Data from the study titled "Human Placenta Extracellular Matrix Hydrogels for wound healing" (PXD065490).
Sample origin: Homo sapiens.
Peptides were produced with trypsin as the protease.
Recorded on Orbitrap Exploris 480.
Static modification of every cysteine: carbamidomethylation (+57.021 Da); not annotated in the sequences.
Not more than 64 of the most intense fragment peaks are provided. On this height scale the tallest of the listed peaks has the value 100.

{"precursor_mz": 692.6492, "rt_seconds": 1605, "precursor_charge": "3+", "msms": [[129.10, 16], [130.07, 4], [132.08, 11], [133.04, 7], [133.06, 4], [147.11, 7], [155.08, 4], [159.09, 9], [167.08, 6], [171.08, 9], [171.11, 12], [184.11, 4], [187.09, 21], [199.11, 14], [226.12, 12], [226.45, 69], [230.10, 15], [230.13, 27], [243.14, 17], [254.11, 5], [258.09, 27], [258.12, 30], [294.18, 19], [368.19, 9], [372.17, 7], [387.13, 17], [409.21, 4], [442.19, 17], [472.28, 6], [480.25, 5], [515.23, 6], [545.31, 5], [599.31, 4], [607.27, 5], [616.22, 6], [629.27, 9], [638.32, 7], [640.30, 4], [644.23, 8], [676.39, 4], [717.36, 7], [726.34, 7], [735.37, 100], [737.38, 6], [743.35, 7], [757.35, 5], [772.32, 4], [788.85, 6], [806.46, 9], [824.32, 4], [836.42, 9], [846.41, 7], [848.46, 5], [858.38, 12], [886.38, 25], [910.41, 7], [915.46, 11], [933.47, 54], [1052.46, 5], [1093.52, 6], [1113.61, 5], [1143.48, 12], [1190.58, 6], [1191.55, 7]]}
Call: AWNKPCEPCPTPGTADFK (99%)
Modifications: only the fixed ones | Molecular formula: C91H134N24O28S2 | Monoisotopic mass: 2074.9241 Da | Error: +0.8 ppm | Cleavages seen: 13 of 17 | Taxon: Homo sapiens | Observed mass: 2074.926 Da | Stretches of unproven order: A1-W2, P5-C6, P8-C9, G13-T14
What each peak is: 735.37: y7 | 933.47: y9 | 258.12: b2 | 258.09: internal PC | 230.13: a2 | 886.38: b7 | 294.18: y2 | 243.14: internal NK | 442.19: internal PGTAD | 387.13: internal PCE | 129.10: y1-H2O | 230.10: internal PC-CO | 199.11: internal PT | 171.11: internal PT-CO | 1143.48: b9 | 915.46: y9-H2O | 836.42: y8 | 159.09: imm(W) | 368.19: y7 2+ | 638.32: y6 | 717.36: y7-H2O | 147.11: y1 | 372.17: b3 | 133.04: imm(C(cam)) | 788.85: y14 2+ | 515.23: internal KPCE | 757.35: b6 | 480.25: y4 | 409.21: y3 | 155.08: internal PG